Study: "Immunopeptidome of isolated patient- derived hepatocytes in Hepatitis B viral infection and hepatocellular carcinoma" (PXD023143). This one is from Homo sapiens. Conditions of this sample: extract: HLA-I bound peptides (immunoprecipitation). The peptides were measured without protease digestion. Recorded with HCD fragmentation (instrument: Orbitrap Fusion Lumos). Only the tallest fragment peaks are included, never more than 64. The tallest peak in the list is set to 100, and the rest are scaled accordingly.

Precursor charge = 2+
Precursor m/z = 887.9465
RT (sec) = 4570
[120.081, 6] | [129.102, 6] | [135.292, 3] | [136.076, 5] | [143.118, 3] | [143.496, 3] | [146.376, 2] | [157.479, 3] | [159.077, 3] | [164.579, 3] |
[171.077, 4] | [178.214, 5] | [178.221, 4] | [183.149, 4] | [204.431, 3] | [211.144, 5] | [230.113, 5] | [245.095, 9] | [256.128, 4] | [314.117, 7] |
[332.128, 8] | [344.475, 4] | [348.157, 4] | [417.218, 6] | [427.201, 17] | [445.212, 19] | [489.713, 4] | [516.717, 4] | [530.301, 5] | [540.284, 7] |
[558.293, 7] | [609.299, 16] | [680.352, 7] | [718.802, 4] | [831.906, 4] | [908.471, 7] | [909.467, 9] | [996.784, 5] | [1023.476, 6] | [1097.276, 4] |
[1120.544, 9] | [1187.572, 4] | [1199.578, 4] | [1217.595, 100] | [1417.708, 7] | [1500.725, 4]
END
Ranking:
* IPM(ox)SLPPDVEFNRPF	very high
PTMs: oxidation on M3
Share of listed intensity explained: 70%
Backbone bonds with an ion: 7 of 14
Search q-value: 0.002
Protein's organism: Bos taurus
Measured neutral mass: 1773.878 Da
Peak identities: 1217.595 = y10, 445.212 = b4, 427.201 = b4-H2O, 609.299 = y10²⁺, 1120.544 = y9, 245.095 = int PM(ox), 332.128 = int PM(ox)S, 540.284 = b5-H2O, 314.117 = int PM(ox)S-H2O, 1417.708 = y12, 908.471 = y7, 680.352 = y5, 558.293 = b5, 417.218 = a4, 120.081 = imm F, 211.144 = b2, 530.301 = a5, 183.149 = a2, 1199.578 = y10-H2O, 348.157 = int M(ox)SL